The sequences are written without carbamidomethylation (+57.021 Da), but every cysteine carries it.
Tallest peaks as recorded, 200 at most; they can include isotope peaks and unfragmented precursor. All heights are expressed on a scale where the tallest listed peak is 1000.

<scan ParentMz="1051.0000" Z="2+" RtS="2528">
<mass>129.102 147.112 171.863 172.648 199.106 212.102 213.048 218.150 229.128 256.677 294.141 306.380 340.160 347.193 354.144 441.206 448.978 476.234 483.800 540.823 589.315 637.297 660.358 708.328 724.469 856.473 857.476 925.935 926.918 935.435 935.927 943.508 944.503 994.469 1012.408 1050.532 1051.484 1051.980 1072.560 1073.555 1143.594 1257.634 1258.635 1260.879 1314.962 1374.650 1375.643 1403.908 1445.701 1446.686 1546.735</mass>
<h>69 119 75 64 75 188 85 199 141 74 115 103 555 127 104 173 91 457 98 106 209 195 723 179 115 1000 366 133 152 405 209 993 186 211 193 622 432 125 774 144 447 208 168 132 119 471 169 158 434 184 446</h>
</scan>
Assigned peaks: 147.112: y(1) +K, 218.150: y(2) +A, 347.193: y(3) +E, 476.234: y(4) +E, 589.315: y(5) +L, 660.358: y(6) +A, 856.473: y(8) +PV, 943.508: y(9) +S, 1072.560: y(10) +E, 1143.594: y(11) +A, 1257.634: y(12) +N, 129.102: y(1)-H2O, 1012.408: b(10)-NH3, 199.106: int(TP), 212.102: int(PN), 340.160: int(PNQ), 441.206: int(TPNQ), 857.476: y(8) 13C, 944.503: y(9) 13C, 1073.555: y(10) 13C, 1258.635: y(12) 13C
Leading candidate: ATPNQTACNAESPVALEEAK
Certainty: secure
Modifications: only the fixed ones | Formula: C86H141N25O34S | Calculated mass: 2099.9793 Da | Precursor mass error: +2.9 ppm | Backbone bonds with an ion: 11 of 19 | Neutral mass: 2099.985 Da | Order not shown by the fragments: A1-C8, P13-V14

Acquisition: The sample was taken from Homo sapiens. Dissociation method: HCD.